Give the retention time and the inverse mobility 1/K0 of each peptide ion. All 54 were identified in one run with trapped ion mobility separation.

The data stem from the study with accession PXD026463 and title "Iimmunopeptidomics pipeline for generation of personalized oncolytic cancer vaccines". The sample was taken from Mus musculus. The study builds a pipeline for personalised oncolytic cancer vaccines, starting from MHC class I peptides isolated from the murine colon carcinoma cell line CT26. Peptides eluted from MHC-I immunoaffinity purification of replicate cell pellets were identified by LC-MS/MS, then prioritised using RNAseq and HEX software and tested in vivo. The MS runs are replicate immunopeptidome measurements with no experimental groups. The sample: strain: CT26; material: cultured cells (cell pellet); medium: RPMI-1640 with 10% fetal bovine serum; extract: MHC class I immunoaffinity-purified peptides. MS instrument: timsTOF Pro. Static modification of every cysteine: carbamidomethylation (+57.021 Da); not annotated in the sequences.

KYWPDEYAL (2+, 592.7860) RT 21.9 min; 1/K0 = 0.899
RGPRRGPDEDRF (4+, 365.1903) RT 3.1 min; 1/K0 = 0.735
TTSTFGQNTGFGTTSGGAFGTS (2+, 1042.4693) RT 22.4 min; 1/K0 = 1.199
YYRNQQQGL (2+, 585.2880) RT 10.3 min; 1/K0 = 0.923
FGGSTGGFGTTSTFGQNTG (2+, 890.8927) RT 21.0 min; 1/K0 = 1.094
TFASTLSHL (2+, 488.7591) RT 20.2 min; 1/K0 = 0.861
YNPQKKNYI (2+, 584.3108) RT 9.7 min; 1/K0 = 0.933
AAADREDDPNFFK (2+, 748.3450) RT 15.3 min; 1/K0 = 1.046
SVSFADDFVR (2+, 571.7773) RT 20.7 min; 1/K0 = 0.908
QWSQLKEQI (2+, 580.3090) RT 17.2 min; 1/K0 = 0.910
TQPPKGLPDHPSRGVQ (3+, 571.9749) RT 10.7 min; 1/K0 = 0.936
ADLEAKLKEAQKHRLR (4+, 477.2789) RT 11.6 min; 1/K0 = 0.795
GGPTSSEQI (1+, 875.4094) RT 12.2 min; 1/K0 = 1.086
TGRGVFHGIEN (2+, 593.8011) RT 11.6 min; 1/K0 = 0.912
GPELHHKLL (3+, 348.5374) RT 12.8 min; 1/K0 = 0.702
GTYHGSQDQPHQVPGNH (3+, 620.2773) RT 10.7 min; 1/K0 = 0.907
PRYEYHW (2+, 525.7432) RT 14.1 min; 1/K0 = 0.878
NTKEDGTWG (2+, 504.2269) RT 3.0 min; 1/K0 = 0.815
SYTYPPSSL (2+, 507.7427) RT 19.8 min; 1/K0 = 0.845
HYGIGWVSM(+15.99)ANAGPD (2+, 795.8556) RT 19.9 min; 1/K0 = 1.083
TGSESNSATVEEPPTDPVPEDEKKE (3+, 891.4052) RT 14.3 min; 1/K0 = 1.013
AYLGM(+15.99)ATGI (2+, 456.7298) RT 19.8 min; 1/K0 = 0.807
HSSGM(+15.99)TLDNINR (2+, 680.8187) RT 9.8 min; 1/K0 = 0.972
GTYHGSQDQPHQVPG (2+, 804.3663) RT 11.9 min; 1/K0 = 1.026
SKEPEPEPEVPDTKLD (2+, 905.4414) RT 15.6 min; 1/K0 = 1.139
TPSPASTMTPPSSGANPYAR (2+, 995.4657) RT 16.1 min; 1/K0 = 1.178
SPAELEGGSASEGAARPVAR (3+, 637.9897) RT 12.1 min; 1/K0 = 0.965
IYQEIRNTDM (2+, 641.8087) RT 14.7 min; 1/K0 = 0.947
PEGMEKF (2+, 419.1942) RT 15.9 min; 1/K0 = 0.767
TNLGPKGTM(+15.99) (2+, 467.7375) RT 7.8 min; 1/K0 = 0.803
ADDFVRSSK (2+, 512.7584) RT 16.4 min; 1/K0 = 0.866
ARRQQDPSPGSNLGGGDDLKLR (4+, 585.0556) RT 12.6 min; 1/K0 = 0.932
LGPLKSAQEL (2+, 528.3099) RT 16.8 min; 1/K0 = 0.882
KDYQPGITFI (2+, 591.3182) RT 22.8 min; 1/K0 = 0.914
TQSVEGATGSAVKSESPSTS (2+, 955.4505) RT 12.4 min; 1/K0 = 1.162
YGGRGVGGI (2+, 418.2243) RT 14.7 min; 1/K0 = 0.785
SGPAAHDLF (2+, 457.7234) RT 16.1 min; 1/K0 = 0.809
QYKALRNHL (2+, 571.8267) RT 3.8 min; 1/K0 = 0.912
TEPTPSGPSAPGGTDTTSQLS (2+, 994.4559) RT 17.0 min; 1/K0 = 1.170
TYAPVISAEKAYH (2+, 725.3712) RT 14.9 min; 1/K0 = 1.083
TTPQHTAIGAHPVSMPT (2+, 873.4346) RT 14.1 min; 1/K0 = 1.133
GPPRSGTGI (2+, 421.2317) RT 8.4 min; 1/K0 = 0.803
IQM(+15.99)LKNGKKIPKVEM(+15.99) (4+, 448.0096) RT 9.9 min; 1/K0 = 0.768
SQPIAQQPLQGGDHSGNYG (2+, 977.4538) RT 14.4 min; 1/K0 = 1.164
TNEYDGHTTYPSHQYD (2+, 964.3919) RT 11.7 min; 1/K0 = 1.135
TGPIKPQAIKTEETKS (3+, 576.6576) RT 10.4 min; 1/K0 = 0.882
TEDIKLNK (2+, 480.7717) RT 9.0 min; 1/K0 = 0.839
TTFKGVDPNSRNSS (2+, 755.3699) RT 10.3 min; 1/K0 = 1.029
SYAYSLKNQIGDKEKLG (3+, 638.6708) RT 14.9 min; 1/K0 = 0.903
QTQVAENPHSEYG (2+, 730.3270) RT 10.7 min; 1/K0 = 0.995
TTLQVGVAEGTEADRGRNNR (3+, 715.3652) RT 11.9 min; 1/K0 = 0.995
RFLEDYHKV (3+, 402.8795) RT 12.0 min; 1/K0 = 0.743
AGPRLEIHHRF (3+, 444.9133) RT 10.9 min; 1/K0 = 0.781
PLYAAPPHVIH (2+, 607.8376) RT 16.3 min; 1/K0 = 0.983